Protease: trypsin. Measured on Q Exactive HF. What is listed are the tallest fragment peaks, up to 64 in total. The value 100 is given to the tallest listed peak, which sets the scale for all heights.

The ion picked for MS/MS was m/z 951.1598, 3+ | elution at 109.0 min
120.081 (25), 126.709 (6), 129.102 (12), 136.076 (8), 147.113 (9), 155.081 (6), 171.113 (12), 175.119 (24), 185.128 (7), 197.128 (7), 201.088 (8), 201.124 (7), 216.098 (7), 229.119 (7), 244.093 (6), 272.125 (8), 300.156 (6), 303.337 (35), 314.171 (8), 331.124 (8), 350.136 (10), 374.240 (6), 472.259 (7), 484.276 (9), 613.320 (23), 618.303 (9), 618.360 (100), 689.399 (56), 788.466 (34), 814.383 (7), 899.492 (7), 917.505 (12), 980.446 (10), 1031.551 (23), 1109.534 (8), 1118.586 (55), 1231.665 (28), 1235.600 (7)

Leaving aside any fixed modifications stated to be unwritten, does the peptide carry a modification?
Yes, the peptide has oxidation on M9.

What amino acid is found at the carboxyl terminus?
Lysine, K.

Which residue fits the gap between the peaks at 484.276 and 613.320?
Gap of 129.044 observed, consistent with residue mass 129.043 for glutamate (E).

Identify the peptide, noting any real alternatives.
VAEALEYGM(ox)VGVNTGLISNEVAPFGGIK [confident, 99%]

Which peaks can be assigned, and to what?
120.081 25 imm F
126.709 6 ?
129.102 12 y1-H2O+
136.076 8 imm Y
147.113 9 y1+
155.081 6 ?
171.113 12 b2+
175.119 24 ?
185.128 7 int(AL)
197.128 7 ?
201.088 8 int(AE)
201.124 7 int(IS)
216.098 7 int(NT)
229.119 7 int(EV)
244.093 6 int(NE)
272.125 8 int(AEA)
300.156 6 b3+
303.337 35 ?
314.171 8 int(EAL)
331.124 8 int(SNE)
350.136 10 int(EYG)
374.240 6 y4+
472.259 7 ?
484.276 9 b5+
613.320 23 b6+
618.303 9 ?
618.360 100 y6+
689.399 56 y7+
788.466 34 y8+
814.383 7 ?
899.492 7 y9-H2O+
917.505 12 y9+
980.446 10 b9+
1031.551 23 y10+
1109.534 8 ?
1118.586 55 y11+
1231.665 28 y12+
1235.600 7 b12+

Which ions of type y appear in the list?
y1, y4, y6, y7, y8, y9, y10, y11 and y12.

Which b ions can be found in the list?
b2, b3, b5, b6, b9 and b12.

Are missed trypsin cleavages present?
Zero missed sites.

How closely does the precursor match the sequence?
The m/z calculates to 951.1564, so the error is +3.6 ppm.